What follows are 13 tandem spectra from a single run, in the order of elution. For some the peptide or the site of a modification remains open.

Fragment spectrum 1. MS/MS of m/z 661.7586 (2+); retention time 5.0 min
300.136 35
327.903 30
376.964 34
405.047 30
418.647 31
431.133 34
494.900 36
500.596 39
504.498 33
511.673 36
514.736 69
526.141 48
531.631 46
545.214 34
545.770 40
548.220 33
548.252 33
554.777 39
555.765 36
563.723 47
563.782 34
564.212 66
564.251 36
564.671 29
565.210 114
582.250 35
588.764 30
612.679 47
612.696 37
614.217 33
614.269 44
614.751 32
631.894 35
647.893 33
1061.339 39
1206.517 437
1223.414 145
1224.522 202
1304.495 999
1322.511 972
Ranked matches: {"ES[Phospho]SSSRS[Phospho]PTPK": "15%", "ESSSSRS[Phospho]PT[Phospho]PK": "5%", "ES[Phospho]SSSRSPT[Phospho]PK": "5%", "ESSS[Phospho]SRS[Phospho]PTPK": "5%"}
These differ only in where the modification sits.
Observed mass: 1321.503 Da
Identified fragments (top candidate): 548.252 y10-H3PO4++, 1061.339 b9-H2O+, 1322.511 precursor+

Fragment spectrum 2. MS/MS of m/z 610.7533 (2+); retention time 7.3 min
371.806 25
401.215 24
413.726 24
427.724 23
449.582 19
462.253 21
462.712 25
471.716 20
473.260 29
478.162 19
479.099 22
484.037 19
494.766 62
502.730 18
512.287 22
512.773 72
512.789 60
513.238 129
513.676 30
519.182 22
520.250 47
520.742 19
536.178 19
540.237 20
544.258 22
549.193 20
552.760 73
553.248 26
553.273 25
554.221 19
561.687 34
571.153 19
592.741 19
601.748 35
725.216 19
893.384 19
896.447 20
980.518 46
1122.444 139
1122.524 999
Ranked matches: {"T[Phospho]PTSSGKPS[Phospho]AK": "30%", "T[Phospho]PTSS[Phospho]GKPSAK": "25%", "T[Phospho]PTS[Phospho]SGKPSAK": "15%", "T[Phospho]PT[Phospho]SSGKPSAK": "10%"}
These differ only in where the modification sits.
Observed mass: 1219.492 Da
Identified fragments (top candidate): 471.716 y9++, 520.250 y10++, 462.712 y9-H2O++, 536.178 b5-H2O+, 513.238 b6-H3PO4+, 601.748 precursor-H2O++

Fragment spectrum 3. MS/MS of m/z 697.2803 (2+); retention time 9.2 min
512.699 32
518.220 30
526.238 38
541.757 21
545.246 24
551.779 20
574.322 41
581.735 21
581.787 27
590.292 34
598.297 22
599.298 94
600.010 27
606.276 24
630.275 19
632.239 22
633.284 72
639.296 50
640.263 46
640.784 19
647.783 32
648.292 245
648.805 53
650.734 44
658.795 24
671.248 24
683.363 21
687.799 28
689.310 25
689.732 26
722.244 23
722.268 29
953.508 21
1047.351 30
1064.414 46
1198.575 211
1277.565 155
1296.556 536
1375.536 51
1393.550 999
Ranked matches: {"GSS[Phospho]RQGS[Phospho]PGSVSK": "30%", "GS[Phospho]SRQGS[Phospho]PGSVSK": "25%"}
These differ only in where the modification sits.
Observed mass: 1392.546 Da
Identified fragments (top candidate): 574.322 y6+, 541.757 y10++, 722.268 b7-H3PO4+, 648.292 precursor-H3PO4++, 1393.550 precursor+

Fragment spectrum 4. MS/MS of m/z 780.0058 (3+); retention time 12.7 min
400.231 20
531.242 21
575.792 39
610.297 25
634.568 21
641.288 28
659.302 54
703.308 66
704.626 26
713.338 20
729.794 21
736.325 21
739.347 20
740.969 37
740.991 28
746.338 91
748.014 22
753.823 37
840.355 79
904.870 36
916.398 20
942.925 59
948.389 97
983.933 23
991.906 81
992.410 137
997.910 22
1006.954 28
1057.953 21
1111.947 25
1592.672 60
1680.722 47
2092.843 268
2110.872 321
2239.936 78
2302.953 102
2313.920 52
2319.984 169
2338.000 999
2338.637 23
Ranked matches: {"VQQSSESSTSS[Phospho]PSQHEATPGAR": "55%", "VQQSSESSTSSPSQHEAT[Phospho]PGAR": "20%", "VQQSSESS[Phospho]TSSPSQHEATPGAR": "10%"}
These differ only in where the modification sits.
Observed mass: 2336.996 Da
Identified fragments (top candidate): 400.231 y4+, 575.792 y11++, 1592.672 y15+, 840.355 y16++, 904.870 y17++, 948.389 y18++, 991.906 y19++, 2110.872 y20+, 659.302 b6+, 746.338 b7+, 2092.843 b20+, 610.297 y12-H3PO4++, 942.925 y19-H3PO4++, 1006.954 y20-H3PO4++, 641.288 b6-H2O+, 916.398 b9-H2O+, 2338.000 precursor+, 992.410 y19++ iso1

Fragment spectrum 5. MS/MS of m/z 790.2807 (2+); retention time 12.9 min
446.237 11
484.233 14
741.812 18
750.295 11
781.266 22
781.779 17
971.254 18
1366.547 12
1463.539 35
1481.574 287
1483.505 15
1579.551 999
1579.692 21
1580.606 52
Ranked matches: {"DS[Phospho]YS[Phospho]SRDYPSSR": "30%", "DS[Phospho]Y[Phospho]SSRDYPSSR": "30%", "DSY[Phospho]S[Phospho]SRDYPSSR": "25%"}
These differ only in where the modification sits.
Observed mass: 1578.547 Da
Identified fragments (top candidate): 446.237 y4+, 484.233 y8++, 971.254 b7+, 1366.547 y11-H3PO4+, 781.266 precursor-H2O++, 1579.551 precursor+

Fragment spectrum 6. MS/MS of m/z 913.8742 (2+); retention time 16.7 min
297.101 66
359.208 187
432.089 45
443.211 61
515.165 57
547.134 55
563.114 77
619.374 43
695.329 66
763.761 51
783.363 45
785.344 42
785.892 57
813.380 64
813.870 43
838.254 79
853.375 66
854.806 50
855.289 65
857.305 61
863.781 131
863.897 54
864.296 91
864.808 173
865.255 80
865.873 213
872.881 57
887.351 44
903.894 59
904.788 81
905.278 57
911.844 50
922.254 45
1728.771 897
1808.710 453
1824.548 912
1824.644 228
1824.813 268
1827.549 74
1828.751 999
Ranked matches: {"C[Carbamidomethyl]PARLSDS[Phospho]ENEEPSR": "35%", "C[Carbamidomethyl]PARLS[Phospho]DSENEEPSR": "25%"}
These differ only in where the modification sits.
Observed mass: 1825.734 Da
Identified fragments (top candidate): 359.208 y3+, 785.344 y13++

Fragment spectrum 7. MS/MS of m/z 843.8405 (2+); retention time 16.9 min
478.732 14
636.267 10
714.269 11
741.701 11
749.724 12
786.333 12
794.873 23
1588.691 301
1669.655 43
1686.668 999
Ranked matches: {"NQGGY[Phospho]DRYSGGNYR": "25%", "NQGGYDRY[Phospho]SGGNYR": "15%", "NQGGYDRYS[Phospho]GGNYR": "10%", "NQGGYDRYSGGNY[Phospho]R": "10%"}
These differ only in where the modification sits.
Observed mass: 1685.666 Da
Identified fragments (top candidate): 636.267 y6-NH3+, 714.269 y12-NH3++, 1686.668 precursor+

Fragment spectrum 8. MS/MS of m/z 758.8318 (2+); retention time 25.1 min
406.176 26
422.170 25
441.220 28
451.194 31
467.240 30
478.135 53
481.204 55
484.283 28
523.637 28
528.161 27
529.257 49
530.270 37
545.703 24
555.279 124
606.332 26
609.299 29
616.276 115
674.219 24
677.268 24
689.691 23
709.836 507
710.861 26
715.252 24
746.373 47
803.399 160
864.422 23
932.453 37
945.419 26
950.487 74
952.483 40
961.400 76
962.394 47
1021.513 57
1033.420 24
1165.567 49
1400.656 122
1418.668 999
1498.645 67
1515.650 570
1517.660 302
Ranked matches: {"S[Phospho]PSGSAFGSQENLR": "80%", "SPS[Phospho]GSAFGSQENLR": "5%"}
These differ only in where the modification sits.
Observed mass: 1515.649 Da
Identified fragments (top candidate): 746.373 y6+, 803.399 y7+, 950.487 y8+, 1021.513 y9+, 1165.567 y11+, 932.453 y8-H2O+, 478.135 b5-H2O+, 616.276 b7-H3PO4+, 709.836 precursor-H3PO4++

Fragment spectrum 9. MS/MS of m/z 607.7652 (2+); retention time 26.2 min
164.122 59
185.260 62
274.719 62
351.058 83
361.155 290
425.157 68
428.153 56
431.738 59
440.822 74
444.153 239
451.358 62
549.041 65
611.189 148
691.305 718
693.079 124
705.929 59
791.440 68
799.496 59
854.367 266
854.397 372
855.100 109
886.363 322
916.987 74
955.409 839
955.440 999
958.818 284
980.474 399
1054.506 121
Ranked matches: {"C[Carbamidomethyl]VTYTSLY[Phospho]K": "95%"}
Calculated mass: 1213.5090 Da; Intensity explained: 40%; Observed mass: 1213.516 Da
Identified fragments: 691.305 y5+, 854.367 y6+, 955.409 y7+, 1054.506 y8+, 361.155 b3+, 444.153 int(SLY[Phospho])

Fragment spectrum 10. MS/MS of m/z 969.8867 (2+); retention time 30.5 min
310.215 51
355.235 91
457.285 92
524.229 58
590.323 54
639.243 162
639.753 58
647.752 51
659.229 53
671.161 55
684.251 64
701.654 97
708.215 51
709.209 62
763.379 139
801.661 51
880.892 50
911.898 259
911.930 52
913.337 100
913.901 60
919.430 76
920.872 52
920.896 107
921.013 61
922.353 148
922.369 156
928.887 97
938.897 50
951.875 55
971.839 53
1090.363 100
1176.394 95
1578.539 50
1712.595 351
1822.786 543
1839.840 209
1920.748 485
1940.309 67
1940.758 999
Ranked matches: {"LLQTC[Carbamidomethyl]FSS[Phospho]PADDSM[Oxidation]DR": "75%", "LLQTC[Carbamidomethyl]FS[Phospho]SPADDSM[Oxidation]DR": "15%"}
These differ only in where the modification sits.
Observed mass: 1937.759 Da
Identified fragments (top candidate): 639.243 y5+, 922.353 y8+, 1176.394 y10+, 1712.595 y14+, 913.337 y15++, 355.235 b3+, 763.379 b6+, 919.430 b8-H3PO4+, 920.896 precursor-H3PO4++

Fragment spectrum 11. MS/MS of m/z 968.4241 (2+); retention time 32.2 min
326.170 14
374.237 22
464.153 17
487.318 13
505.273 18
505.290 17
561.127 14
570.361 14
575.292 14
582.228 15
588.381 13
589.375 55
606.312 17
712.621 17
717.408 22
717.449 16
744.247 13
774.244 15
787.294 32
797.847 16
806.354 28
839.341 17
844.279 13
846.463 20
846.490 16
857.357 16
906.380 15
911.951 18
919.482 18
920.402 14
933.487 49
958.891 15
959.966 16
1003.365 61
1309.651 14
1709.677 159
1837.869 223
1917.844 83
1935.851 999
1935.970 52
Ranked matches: {"IIYDS[Phospho]DSESEETLQVK": "70%", "IIY[Phospho]DSDSESEETLQVK": "20%", "IIYDSDS[Phospho]ESEETLQVK": "10%"}
These differ only in where the modification sits.
Observed mass: 1934.834 Da
Identified fragments (top candidate): 374.237 y3+, 487.318 y4+, 588.381 y5+, 717.408 y6+, 846.463 y7+, 933.487 y8+, 575.292 y10++, 1709.677 y14+, 505.273 b4+, 787.294 b6+, 1003.365 b8+, 570.361 y5-H2O+, 806.354 y14-H3PO4++, 1935.851 precursor+

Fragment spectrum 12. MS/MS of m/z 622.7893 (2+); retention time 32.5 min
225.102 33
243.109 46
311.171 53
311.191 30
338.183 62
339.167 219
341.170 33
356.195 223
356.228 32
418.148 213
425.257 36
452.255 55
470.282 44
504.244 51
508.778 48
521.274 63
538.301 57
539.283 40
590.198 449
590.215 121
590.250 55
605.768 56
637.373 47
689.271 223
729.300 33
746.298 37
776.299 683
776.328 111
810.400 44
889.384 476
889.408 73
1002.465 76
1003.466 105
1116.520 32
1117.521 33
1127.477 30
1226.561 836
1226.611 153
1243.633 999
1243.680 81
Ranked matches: {"QNLLSVGDY[Phospho]R": "99%"}
Calculated mass: 1243.5598 Da; Intensity explained: 49%; Observed mass: 1243.564 Da
Identified fragments: 418.148 y2+, 590.198 y4+, 689.271 y5+, 776.299 y6+, 889.384 y7+, 1002.465 y8+, 1116.520 y9+, 243.109 b2+, 356.195 b3+, 225.102 b2-H2O+, 338.183 b3-H2O+, 339.167 b3-NH3+, 452.255 b4-NH3+, 538.301 b5-H2O+, 539.283 b5-NH3+, 637.373 b6-H2O+, 810.400 b8-NH3+, 1117.521 y9+ iso1

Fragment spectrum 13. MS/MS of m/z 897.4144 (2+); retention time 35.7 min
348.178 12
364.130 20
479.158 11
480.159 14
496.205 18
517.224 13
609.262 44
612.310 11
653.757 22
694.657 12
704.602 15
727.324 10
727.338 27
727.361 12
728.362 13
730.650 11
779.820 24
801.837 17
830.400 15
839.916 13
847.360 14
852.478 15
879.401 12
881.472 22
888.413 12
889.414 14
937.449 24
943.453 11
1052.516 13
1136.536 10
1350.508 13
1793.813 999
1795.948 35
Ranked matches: {"HDENILESEPIVY[Phospho]R": "55%"}
Observed mass: 1792.814 Da
Identified fragments: 517.224 y3+, 727.361 y5+, 609.262 b5+, 364.130 b3-H2O+, 479.158 b4-NH3+, 801.837 b13-NH3++, 888.413 precursor-H2O++, 1793.813 precursor+

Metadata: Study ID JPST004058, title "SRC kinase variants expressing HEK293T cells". Sample from Homo sapiens. Experimental condition: strain: HEK293T; material: cell lysate; extract: TiO2 phosphopeptide enrichment. Enzyme used for proteolysis: trypsin.